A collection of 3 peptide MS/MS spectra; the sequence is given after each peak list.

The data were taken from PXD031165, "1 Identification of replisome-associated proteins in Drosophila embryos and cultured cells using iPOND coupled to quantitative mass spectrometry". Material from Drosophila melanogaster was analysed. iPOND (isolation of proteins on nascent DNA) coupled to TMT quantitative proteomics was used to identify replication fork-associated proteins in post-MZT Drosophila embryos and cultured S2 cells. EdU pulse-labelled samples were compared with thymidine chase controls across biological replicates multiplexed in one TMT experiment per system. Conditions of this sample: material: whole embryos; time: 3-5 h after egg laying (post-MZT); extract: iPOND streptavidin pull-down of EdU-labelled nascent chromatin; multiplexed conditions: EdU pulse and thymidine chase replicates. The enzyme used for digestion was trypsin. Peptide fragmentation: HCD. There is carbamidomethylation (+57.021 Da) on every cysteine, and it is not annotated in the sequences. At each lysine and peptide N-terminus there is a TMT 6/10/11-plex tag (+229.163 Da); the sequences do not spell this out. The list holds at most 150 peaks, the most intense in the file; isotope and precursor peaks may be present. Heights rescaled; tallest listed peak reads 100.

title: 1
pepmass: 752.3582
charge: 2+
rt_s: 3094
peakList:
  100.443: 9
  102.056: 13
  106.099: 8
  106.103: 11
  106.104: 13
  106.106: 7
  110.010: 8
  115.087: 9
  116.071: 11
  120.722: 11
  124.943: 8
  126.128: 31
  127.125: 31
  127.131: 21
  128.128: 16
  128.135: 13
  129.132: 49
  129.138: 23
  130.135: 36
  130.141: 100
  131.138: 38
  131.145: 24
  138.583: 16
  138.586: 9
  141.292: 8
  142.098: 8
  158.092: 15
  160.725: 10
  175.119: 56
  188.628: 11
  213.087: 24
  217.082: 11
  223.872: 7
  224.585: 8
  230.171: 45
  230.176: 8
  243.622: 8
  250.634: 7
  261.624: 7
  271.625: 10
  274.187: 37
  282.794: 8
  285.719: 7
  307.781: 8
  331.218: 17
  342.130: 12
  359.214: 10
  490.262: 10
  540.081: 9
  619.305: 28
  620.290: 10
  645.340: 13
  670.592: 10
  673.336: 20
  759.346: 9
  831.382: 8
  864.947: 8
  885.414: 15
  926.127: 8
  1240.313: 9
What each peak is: 175.12 y1, 274.19 y2, 490.26 y4, 619.31 y5, 831.38 y7, 359.21 b1, 673.34 b4, 885.41 b6, 158.09 y1-NH3, 331.22 a1, 645.34 a4, 342.13 int EPD, 102.06 immonium E, 230.17 intact tag, 126.13 reporter, 127.13 reporter, 127.13 reporter, 128.13 reporter, 128.14 reporter, 129.13 reporter, 129.14 reporter, 130.14 reporter, 130.14 reporter, 131.14 reporter, 131.15 reporter
Matches:
* EQGEPDESEVR - 0.99

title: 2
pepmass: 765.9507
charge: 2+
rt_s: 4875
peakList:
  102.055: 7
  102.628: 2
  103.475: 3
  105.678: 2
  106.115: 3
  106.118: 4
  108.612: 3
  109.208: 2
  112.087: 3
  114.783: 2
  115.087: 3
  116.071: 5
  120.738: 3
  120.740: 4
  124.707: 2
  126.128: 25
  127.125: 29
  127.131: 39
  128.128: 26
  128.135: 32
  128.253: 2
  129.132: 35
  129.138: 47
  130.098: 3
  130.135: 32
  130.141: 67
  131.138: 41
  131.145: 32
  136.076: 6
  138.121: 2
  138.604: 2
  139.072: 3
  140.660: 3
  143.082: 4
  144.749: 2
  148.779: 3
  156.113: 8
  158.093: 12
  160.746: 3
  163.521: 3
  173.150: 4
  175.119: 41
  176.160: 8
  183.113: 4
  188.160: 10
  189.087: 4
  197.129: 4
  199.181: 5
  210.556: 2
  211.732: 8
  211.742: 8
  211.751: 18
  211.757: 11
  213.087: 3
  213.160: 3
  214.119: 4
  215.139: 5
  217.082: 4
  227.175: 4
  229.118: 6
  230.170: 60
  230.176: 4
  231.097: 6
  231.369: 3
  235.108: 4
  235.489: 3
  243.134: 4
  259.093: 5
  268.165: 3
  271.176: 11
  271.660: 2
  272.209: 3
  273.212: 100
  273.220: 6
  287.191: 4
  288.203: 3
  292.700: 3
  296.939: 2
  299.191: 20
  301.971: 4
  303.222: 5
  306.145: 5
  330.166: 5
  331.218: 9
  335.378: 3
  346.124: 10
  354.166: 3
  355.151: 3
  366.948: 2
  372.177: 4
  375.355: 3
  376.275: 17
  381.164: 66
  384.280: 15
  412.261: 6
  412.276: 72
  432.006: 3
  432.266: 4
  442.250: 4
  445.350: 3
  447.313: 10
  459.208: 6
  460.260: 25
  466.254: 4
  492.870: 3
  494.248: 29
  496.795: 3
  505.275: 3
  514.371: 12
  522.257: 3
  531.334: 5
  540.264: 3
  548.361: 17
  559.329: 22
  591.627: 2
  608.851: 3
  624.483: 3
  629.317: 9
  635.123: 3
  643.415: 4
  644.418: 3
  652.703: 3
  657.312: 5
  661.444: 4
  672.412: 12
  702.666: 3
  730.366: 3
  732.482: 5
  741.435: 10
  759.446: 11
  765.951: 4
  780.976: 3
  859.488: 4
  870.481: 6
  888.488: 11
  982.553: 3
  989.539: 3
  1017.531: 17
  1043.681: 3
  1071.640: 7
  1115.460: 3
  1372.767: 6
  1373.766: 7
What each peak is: 175.12 y1, 288.20 y2, 514.37 y4, 643.42 y5, 859.49 y7, 1071.64 y9, 331.22 b1, 460.26 b2, 559.33 b3, 672.41 b4, 759.45 b5, 888.49 b6, 1017.53 b7, 158.09 y1-NH3, 271.18 y2-NH3, 442.25 b2-H2O, 741.44 b5-H2O, 870.48 b6-H2O, 303.22 a1, 432.27 a2, 531.33 a3, 644.42 a4, 989.54 a7, 765.95 p++, 330.17 int LSE, 346.12 int SEE, 354.17 int EEI-H2O, 372.18 int EEI, 459.21 int LSEE, 102.06 immonium E, 112.09 immonium R-NH3, 230.17 intact tag, 126.13 reporter, 127.13 reporter, 127.13 reporter, 128.13 reporter, 128.14 reporter, 129.13 reporter, 129.14 reporter, 130.14 reporter, 130.14 reporter, 131.14 reporter, 131.15 reporter
Matches:
* TEVLSEEIILR - 0.99

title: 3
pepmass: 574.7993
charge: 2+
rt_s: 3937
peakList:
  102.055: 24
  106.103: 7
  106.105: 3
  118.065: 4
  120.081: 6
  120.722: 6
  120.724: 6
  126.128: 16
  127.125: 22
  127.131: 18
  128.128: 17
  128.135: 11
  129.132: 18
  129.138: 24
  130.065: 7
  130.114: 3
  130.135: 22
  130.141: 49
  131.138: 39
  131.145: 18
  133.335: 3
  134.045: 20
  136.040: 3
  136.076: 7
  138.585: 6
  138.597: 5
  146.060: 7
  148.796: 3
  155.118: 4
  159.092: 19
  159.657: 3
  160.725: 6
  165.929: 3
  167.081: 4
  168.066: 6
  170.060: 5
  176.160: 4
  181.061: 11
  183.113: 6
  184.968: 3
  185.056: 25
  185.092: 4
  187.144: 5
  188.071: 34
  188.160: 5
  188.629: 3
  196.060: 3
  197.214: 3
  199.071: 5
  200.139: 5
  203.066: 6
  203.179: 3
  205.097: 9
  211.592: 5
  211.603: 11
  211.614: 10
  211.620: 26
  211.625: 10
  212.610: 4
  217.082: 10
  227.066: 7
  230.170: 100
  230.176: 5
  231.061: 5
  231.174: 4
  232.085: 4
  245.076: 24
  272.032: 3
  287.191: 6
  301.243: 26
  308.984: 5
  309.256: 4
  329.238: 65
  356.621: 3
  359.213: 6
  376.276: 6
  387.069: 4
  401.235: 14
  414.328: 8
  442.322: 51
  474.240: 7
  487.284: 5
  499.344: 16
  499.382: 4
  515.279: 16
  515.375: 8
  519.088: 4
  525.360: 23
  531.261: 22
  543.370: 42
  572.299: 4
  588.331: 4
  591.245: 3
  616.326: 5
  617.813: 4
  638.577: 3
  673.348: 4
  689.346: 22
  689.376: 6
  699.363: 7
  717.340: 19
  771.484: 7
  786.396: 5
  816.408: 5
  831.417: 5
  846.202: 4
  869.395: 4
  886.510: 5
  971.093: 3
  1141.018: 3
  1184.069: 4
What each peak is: 134.05 y1, 329.24 b1, 442.32 b2, 543.37 b3, 771.48 b5, 886.51 b6, 245.08 y2-H2O, 525.36 b3-H2O, 301.24 a1, 414.33 a2, 515.38 a3, 102.06 immonium E, 230.17 intact tag, 126.13 reporter, 127.13 reporter, 127.13 reporter, 128.13 reporter, 128.14 reporter, 129.13 reporter, 129.14 reporter, 130.14 reporter, 130.14 reporter, 131.14 reporter, 131.15 reporter, 231.17 intact tag iso1
Matches:
* VLTLDDED - 0.98